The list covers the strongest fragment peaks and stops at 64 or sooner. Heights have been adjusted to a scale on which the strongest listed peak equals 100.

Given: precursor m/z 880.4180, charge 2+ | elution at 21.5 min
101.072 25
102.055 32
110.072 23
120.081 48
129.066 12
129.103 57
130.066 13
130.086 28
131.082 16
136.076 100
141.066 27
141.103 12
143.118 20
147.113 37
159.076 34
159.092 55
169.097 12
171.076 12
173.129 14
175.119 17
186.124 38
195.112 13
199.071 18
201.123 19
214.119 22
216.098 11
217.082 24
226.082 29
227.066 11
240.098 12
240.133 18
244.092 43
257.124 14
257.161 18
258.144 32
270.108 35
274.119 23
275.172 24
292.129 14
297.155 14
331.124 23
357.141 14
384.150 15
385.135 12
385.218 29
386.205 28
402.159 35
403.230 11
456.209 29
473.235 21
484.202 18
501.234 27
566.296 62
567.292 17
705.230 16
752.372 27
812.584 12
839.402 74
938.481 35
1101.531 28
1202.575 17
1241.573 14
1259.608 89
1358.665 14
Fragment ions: {"y1": 147.113, "y2": 275.172, "y3": 403.230, "y4": 566.296, "y5": 752.372, "y6": 839.402, "y7": 938.481, "y8": 1101.531, "y9": 1202.575, "y10": 1259.608, "y11": 1358.665, "b2": 159.076, "b4": 402.159, "b5": 501.234, "y1-H2O": 129.103, "y1-NH3": 130.086, "y2-H2O": 257.161, "y2-NH3": 258.144, "y3-H2O": 385.218, "y3-NH3": 386.205, "y10-H2O": 1241.573, "b2-H2O": 141.066, "b3-H2O": 270.108, "b4-H2O": 384.150, "b4-NH3": 385.135, "b5-NH3": 484.202, "a2": 131.082, "a5": 473.235, "internal NV-CO": 186.124, "internal SE-H2O": 199.071, "internal NV": 214.119, "internal EN-CO": 216.098, "internal SE": 217.082, "internal EN-H2O": 226.082, "internal EN": 244.092, "internal QQ": 257.124, "internal SW": 274.119, "internal YQ": 292.129, "internal SEN": 331.124, "immonium Q": 101.072, "immonium E": 102.055, "immonium Y": 136.076, "immonium W": 159.092}
Candidate sequences:
  ASENVGTYVSWYQQK: 0.99
Calculated monoisotopic mass: 1758.8213 Da
Error: +0.1 ppm
Intensity explained: 79%
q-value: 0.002
Measured neutral mass: 1758.821 Da
Order not fixed by the main ion series: A1-S2, E3-N4

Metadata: The sample was digested using trypsin. Mass spectrometer Q Exactive HF, fragmentation HCD.